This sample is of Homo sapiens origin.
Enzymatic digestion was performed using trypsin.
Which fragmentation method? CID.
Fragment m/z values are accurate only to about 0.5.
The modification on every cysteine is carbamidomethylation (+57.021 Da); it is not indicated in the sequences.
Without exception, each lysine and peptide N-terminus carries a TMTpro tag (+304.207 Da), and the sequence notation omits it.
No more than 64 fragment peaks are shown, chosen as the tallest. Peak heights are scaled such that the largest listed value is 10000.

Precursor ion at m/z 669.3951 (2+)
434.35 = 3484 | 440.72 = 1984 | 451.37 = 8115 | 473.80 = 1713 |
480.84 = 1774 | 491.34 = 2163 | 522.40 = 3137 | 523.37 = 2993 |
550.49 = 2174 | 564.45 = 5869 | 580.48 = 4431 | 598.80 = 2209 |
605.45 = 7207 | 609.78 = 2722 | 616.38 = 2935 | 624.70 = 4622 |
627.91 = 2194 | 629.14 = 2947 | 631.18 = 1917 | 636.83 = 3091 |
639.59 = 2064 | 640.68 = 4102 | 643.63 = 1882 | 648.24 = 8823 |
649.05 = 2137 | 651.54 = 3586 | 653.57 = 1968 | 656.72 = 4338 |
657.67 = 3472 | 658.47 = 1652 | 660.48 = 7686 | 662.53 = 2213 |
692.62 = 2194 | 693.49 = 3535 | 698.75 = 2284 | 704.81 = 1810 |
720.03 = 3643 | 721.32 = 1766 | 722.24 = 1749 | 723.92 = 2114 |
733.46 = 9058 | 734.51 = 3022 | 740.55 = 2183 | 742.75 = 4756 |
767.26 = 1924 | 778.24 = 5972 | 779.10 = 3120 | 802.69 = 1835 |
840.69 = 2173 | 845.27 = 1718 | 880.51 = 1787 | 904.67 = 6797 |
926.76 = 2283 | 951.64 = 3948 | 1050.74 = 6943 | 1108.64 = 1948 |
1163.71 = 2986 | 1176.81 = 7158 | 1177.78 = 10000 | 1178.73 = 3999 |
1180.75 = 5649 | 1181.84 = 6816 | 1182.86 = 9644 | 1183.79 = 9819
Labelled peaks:
* 605.45 = y5
* 734.51 = y6 +E
* 904.67 = y8 +GL
* 434.35 = b1 +E
* 491.34 = b2 +G
* 733.46 = b4 +LE
* 880.51 = b5 +F
* 951.64 = b6 +A
* 1050.74 = b7 +V
* 1163.71 = b8 +I
* 660.48 = parent-H2O^2+
Match: EGLEFAVIR [confident, 99%]
Chemical formula: C55[13C]7H101N13[15N]2O17
Calculated mass: 1336.7675 Da
Matched intensity: 22%
Source protein: Pseudouridylate synthase 1 homolog (PUS1, Q9Y606)
Location: 275-283
Protein's organism: Homo sapiens
Residues the ladder does not order: none